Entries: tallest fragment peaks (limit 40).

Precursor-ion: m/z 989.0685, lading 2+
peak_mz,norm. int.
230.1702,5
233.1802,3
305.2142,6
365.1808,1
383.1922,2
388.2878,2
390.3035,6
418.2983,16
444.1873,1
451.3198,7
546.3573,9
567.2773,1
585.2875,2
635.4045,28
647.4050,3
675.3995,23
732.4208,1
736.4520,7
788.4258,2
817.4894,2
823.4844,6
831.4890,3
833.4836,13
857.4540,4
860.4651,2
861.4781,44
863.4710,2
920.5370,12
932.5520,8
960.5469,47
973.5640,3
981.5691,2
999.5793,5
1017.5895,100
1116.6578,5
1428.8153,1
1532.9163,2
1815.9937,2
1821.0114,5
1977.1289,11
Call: (+304.21)-IQEWVPPSTPSK(+304.21), almost certain
PTMs: a TMTpro tag on the N-terminus and a TMTpro tag on K12
Calculated monoisotopic mass: 1976.1228 Da
Error: -0.2 ppm
Intensity explained: 89%
Cleavages seen: 10 of 11
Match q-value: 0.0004
Protein: NADH dehydrogenase [ubiquinone] 1 alpha subcomplex subunit 12 (NDUFA12, A0A9F5MPC8)
Protein positions: 135-146
Precursor neutral mass: 1976.122 Da
Order not fixed by the main ion series: P10-S11
Annotation: 305.2142 whole tag, 383.1922 PPST internal, 390.3035 a1, 418.2983 b1, 444.1873 QEW internal, 451.3198 y1, 546.3573 b2, 567.2773 PPSTPS internal, 635.4045 y3, 647.4050 a3, 675.3995 b3, 736.4520 y4, 823.4844 y5, 833.4836 a4, 861.4781 b4, 920.5370 y6, 932.5520 a5, 960.5469 b5, 999.5793 y7-H2O, 1017.5895 y7, 1116.6578 y8, 1977.1289 precursor

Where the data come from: The origin of the sample is Python bivittatus. The sample: material: heart ventricle tissue; mixed: pooled feeding timepoints (TMT multiplex). The peptides come from proteins digested with trypsin. The data come from Q Exactive HF-X. Charge deconvolution was applied to those fragments whose charge was readable.